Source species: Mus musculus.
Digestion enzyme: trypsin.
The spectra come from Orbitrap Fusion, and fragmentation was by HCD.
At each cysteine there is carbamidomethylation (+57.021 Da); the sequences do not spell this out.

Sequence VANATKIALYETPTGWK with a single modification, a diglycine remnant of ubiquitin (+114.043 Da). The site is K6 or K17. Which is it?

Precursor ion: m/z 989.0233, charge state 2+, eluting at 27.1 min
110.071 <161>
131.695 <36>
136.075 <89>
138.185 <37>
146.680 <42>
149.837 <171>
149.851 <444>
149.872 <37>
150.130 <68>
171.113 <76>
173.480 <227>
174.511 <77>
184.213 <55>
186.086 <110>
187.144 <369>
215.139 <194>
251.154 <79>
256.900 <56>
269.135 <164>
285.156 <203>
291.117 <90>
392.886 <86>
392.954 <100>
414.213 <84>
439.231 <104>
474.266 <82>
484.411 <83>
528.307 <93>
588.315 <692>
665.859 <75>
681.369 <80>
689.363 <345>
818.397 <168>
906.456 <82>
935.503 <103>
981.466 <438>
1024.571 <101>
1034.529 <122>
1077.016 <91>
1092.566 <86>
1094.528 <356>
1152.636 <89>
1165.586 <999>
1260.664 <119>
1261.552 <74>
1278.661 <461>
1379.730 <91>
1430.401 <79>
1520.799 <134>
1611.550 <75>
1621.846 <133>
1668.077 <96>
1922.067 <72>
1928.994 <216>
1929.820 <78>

VANATK[+114.0429]IALYETPTGWK, with K6 as the site. A modification at K6 accounts for y5 at 588.315, y10 at 1165.586 and y11 at 1278.661, whereas one at K17 does not.

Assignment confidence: 99%
Peak labels: immonium Y = 136.075, b2 = 171.113, int AN = 186.086, b3 = 285.156, b5-H2O = 439.231, y5 = 588.315, b6-H2O = 681.369, y6 = 689.363, y7 = 818.397, y8 = 981.466, y10 = 1165.586, y11-H2O = 1260.664, y11 = 1278.661, y12 = 1520.799, y13 = 1621.846